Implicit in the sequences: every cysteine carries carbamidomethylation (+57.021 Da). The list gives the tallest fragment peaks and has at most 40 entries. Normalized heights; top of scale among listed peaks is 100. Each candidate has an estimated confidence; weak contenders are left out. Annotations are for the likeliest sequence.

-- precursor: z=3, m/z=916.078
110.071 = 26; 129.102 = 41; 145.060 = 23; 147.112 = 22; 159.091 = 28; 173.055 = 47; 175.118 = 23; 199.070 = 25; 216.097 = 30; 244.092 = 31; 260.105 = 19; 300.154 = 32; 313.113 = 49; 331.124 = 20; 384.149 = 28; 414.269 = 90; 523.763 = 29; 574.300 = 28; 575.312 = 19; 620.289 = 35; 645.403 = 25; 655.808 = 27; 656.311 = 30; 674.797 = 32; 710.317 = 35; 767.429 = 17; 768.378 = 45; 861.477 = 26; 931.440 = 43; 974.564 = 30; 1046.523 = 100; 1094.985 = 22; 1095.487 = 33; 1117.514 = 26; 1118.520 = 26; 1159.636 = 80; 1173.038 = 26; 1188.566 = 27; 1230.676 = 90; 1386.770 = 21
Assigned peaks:
  147.11 y1
  414.27 y4
  574.30 y5
  768.38 y7
  931.44 y8
  1117.51 y9
  1188.57 y10
  1094.99 y19++
  1173.04 y21++
  173.06 b2
  244.09 b3
  331.12 b4
  129.10 y1-H2O
  313.11 b4-H2O
  384.15 b5-H2O
  145.06 a2
  216.10 a3
  110.07 H immonium
  159.09 W immonium
  1095.49 y19++ iso1
  1118.52 y9 iso1
Potential peptides:
1. N[Deamidated]GASAGVAAQHSQCFAAWYGHCPGLK (90%)
Molecular formula: C119H172N36O36S2
Intensity explained: 50%
Organism: Homo sapiens
Stretches of unproven order: N1-G2, G6-V7, A8-A16, G20-H21, P23-L25

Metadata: Derived from Homo sapiens. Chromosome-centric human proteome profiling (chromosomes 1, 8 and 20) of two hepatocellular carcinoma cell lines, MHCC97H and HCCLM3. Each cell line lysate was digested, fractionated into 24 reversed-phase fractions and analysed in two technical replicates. Sample conditions: run type: fraction series; strain: HCCLM3; material: cells; health: hepatocellular carcinoma; method: Q Exactive, data-dependent LC-MS/MS. Fragmentation by HCD.